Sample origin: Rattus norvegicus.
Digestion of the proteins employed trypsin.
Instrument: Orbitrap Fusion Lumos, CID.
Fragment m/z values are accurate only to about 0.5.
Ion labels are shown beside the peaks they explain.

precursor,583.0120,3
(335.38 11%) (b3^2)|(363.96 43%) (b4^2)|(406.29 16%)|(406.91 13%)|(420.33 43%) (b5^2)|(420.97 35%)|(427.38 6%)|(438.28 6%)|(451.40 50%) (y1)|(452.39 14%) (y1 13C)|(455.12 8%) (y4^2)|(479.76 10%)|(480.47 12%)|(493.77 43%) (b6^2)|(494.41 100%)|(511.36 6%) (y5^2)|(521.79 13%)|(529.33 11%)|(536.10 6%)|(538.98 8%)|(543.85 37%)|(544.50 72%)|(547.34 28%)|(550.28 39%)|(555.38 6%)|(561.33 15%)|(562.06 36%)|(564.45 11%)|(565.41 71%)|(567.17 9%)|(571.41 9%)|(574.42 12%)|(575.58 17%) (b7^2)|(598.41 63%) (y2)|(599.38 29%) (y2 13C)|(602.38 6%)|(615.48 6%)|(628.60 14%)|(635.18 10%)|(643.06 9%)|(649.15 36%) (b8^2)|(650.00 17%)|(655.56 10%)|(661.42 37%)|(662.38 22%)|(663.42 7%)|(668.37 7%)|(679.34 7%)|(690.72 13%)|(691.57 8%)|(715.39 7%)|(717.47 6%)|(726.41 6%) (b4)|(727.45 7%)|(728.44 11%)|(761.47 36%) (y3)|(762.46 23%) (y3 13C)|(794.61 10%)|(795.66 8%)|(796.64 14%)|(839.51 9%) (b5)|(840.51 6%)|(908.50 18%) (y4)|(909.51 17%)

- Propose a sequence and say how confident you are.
    [+304.2071]-HNLGIFYFK[+304.2071] | 0.99

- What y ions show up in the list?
  y1, y2, y3, y4 and y5.